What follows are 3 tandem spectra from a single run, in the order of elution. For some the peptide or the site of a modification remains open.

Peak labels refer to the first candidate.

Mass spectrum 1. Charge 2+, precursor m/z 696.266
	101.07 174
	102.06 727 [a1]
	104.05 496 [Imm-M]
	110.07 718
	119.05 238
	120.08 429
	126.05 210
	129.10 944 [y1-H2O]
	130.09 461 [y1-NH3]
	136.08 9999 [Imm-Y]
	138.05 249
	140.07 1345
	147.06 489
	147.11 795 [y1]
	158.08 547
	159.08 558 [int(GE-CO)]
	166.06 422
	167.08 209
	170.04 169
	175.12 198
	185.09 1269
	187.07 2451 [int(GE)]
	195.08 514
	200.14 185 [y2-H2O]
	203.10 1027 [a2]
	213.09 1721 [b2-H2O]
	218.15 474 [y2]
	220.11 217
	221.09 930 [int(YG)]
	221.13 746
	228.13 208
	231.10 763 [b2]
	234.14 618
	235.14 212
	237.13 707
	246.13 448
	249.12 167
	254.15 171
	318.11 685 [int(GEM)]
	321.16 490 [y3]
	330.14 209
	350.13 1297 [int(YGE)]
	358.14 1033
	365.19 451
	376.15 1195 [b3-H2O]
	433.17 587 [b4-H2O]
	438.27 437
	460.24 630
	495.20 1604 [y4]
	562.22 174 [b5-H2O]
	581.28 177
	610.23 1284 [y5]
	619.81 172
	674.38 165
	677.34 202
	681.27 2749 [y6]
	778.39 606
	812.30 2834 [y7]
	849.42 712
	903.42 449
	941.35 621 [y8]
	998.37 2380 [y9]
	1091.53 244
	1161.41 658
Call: ETYGEMADC[Propionamide]CAK, more likely than not, 75%

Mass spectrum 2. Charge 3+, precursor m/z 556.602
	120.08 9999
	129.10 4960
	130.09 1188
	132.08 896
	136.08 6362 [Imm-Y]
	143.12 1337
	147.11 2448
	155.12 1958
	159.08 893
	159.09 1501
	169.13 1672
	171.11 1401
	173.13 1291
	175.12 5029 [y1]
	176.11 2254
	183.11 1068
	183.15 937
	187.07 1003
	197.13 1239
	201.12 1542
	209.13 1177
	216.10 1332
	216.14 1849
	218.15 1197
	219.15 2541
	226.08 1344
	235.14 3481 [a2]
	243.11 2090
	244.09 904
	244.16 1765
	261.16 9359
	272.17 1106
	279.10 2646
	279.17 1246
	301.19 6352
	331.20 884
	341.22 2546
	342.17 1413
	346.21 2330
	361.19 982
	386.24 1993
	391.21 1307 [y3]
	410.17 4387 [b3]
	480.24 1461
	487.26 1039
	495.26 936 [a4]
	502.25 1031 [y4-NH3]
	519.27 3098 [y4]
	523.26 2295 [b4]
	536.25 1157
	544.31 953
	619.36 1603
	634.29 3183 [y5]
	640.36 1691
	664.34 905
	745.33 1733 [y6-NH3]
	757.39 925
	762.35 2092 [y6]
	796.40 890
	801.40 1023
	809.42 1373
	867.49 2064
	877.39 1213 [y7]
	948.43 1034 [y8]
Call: YVM[Oxidation]LPVADQDQCIR isolated at M+1, almost certain, 99%

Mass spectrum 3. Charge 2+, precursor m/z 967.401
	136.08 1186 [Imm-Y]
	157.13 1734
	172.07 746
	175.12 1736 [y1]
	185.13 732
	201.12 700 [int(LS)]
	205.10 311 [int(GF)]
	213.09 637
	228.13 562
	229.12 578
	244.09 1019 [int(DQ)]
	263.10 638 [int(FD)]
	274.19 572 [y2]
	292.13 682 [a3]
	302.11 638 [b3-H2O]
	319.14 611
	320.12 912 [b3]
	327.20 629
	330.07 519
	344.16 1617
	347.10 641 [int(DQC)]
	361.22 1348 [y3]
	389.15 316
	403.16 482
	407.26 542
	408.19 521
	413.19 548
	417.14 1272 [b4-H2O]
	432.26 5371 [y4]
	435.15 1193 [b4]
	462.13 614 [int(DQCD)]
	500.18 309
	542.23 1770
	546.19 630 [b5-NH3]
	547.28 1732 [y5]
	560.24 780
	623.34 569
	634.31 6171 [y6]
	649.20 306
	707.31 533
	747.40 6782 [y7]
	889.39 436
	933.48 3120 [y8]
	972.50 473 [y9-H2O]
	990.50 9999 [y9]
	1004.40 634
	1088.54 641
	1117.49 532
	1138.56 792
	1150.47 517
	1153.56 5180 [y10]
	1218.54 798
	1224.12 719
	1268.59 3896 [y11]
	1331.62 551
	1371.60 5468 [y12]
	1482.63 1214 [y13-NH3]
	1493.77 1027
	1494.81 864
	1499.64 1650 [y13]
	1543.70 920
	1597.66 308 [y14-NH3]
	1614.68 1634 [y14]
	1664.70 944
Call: N[Deamidated]GFDQCDYGWLSDASVR, more likely than not, 65%

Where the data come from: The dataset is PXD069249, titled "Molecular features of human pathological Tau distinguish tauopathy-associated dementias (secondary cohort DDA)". The sample comes from Homo sapiens. Pathological Tau was isolated from post-mortem brain tissue of people with different tauopathies to find disease-specific molecular features. This subset compares progressive supranuclear palsy, corticobasal degeneration and Pick's disease in one brain region (Brodmann area 39). Recorded for this sample: material: brain tissue, Brodmann area 39; extract: sarkosyl-insoluble fraction; clinical group: progressive supranuclear palsy. The peptides result from digestion with trypsin. Mass spectrometer: Q Exactive HF. Fragmentation method: HCD.